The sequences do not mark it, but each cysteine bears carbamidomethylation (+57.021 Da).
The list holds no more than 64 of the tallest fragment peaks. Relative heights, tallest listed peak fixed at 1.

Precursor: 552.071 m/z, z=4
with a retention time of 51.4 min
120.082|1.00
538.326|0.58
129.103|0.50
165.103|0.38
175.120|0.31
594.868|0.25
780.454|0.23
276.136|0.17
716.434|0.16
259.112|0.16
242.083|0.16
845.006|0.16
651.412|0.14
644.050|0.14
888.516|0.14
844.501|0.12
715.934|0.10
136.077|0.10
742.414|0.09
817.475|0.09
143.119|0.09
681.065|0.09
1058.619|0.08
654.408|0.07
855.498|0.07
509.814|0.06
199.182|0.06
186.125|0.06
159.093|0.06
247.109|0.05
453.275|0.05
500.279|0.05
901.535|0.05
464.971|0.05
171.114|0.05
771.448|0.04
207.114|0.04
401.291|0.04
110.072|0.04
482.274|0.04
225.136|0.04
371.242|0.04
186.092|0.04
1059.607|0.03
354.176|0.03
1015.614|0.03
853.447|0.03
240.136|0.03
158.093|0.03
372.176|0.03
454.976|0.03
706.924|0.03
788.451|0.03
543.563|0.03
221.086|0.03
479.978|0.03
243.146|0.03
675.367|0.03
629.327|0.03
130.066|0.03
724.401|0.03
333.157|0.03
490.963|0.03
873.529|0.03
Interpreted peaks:
175.12: y1 +R
401.29: y3 +LI
453.28: y7++
509.81: y8++ +I
538.33: y9++ +G
594.87: y10++ +I
651.41: y11++ +L
715.93: y12++ +E
780.45: y13++ +E
844.50: y14++ +K
644.05: y17+++ +GGK
276.14: b2 +FQ
333.16: b3 +G
158.09: y1-NH3
654.41: y5-NH3
817.48: y6-NH3
888.52: y7-NH3
1058.62: y9-NH3
706.92: y12-H2O++
771.45: y13-H2O++
259.11: b2-NH3
143.12: IG-CO internal
171.11: IG internal
186.13: GK internal
243.15: GGK internal
371.24: GGKK internal
372.18: EEL internal
120.08: immonium F
136.08: immonium Y
716.43: y12++ iso1
845.01: y14++ iso1
Best match: FQGGKKEELIGIAYNRLIR (99%)
PTMs: none
Molecular formula: C100H165N29O27
Calculated monoisotopic mass: 2204.2430 Da
Intensity explained: 67%
Taxon: Homo sapiens
Order taken from the database: F1-Q2, G4-K5, A13-R16

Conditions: Species: Homo sapiens. Digestion of the proteins employed trypsin. These are HCD spectra.